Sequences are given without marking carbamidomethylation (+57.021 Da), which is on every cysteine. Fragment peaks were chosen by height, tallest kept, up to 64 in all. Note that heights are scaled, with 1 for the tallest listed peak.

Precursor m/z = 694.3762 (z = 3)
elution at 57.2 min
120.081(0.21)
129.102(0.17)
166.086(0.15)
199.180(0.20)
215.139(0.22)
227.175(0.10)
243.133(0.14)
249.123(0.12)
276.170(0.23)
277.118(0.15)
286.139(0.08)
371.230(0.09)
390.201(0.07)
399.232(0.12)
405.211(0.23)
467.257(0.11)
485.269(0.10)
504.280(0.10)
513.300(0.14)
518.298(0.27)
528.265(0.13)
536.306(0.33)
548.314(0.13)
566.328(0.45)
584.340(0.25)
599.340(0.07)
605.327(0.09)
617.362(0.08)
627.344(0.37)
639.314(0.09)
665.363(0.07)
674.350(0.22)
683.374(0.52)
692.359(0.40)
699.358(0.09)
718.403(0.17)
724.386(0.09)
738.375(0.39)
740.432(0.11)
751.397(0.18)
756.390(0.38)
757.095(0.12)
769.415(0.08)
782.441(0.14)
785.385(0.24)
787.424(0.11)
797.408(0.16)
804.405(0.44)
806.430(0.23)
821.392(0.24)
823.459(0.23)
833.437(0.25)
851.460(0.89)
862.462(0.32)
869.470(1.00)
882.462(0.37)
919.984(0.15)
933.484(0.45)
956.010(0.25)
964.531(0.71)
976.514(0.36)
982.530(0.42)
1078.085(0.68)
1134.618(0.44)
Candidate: EINKVN(deam)GIIESTVFKELF
How sure: 0.98
Next best: -
Monoisotopic mass: 2080.1092 Da | Cleavages seen: 10 of 17 | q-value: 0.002 | Protein match: phosphoglycerate dehydrogenase (A6XGS4) | Stretches of unproven order: E1-I2, N3-K4, I9-T12, K15-L17
Peak assignments: 120.081 [Imm-F] | 166.086 [y1] | 199.180 [int II-CO] | 215.139 [a2] | 227.175 [int II] | 243.133 [b2] | 276.170 [int FK] | 286.139 [int N(deam)GI] | 371.230 [int KEL] | 390.201 [y3-H2O] | 405.211 [int FKE] | 467.257 [b4-H2O] | 485.269 [b4] | 504.280 [int VFKE] | 518.298 [y4-H2O] | 536.306 [y4] | 566.328 [b5-H2O] | 584.340 [b5] | 665.363 [y5-H2O] | 683.374 [y5] | 699.358 [b6] | 738.375 [b7-H2O] | 756.390 [b7] | 782.441 [y6] | 851.460 [b8-H2O] | 869.470 [b8] | 919.984 [y16^2+] | 964.531 [b9-H2O]

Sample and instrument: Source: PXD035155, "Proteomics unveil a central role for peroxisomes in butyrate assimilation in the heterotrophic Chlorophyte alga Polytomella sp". In terms of species, the sample is from Polytomella sp. SAG 198.80. Sample details: strain: SAG 198.80; material: cells; medium: HBP medium with butyrate (1 gC/L); time: exponential growth phase. Proteins were cut into peptides with trypsin. The instrument in this experiment was Q Exactive HF.